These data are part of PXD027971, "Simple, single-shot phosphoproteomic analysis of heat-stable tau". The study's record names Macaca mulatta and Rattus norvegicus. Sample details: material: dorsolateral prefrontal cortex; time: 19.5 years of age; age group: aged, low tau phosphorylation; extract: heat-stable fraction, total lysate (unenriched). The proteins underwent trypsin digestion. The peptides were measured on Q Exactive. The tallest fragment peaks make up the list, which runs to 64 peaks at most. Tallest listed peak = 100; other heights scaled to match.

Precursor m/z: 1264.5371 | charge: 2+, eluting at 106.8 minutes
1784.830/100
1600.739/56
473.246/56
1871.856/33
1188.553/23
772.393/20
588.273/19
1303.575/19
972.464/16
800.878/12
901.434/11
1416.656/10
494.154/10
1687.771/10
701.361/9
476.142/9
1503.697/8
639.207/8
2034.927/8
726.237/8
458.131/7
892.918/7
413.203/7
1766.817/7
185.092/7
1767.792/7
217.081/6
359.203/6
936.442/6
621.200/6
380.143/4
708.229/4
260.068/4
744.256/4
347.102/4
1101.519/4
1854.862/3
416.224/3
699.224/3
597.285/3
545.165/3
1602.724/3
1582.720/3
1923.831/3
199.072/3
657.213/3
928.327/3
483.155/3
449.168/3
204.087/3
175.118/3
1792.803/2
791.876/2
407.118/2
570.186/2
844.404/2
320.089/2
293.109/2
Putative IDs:
1. SSCSEYSPSPSLDSEAEALDGGPSR (0.99)
Mods: none
Molecular formula: C102H158N28O45S
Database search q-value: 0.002
Peak assignments: {"y1": 175.118, "int. SP": 185.092, "int. SE-H2O": 199.072, "int. SE": 217.081, "b3-H2O": 260.068, "int. CSE": 320.089, "b4-H2O": 347.102, "y3": 359.203, "int. SEY": 380.143, "int. PSLD": 413.203, "y4": 416.224, "y5": 473.246, "b5-H2O": 476.142, "int. CSEY": 483.155, "b5": 494.154, "y6": 588.273, "int. PSPSLD": 597.285, "b6-H2O": 639.207, "b6": 657.213, "y7": 701.361, "b7-H2O": 726.237, "b7": 744.256, "y8": 772.393, "y16-H2O++": 791.876, "y16++": 800.878, "y17++": 844.404, "y18++": 892.918, "y9": 901.434, "b9": 928.327, "y19++": 936.442, "y10": 972.464, "y11": 1101.519, "y12": 1188.553, "y13": 1303.575, "y14": 1416.656, "y15": 1503.697, "y16-H2O": 1582.720, "y16": 1600.739, "y17": 1687.771, "y18-H2O": 1766.817, "y18-NH3": 1767.792, "y18": 1784.830, "y19": 1871.856, "y20": 2034.927}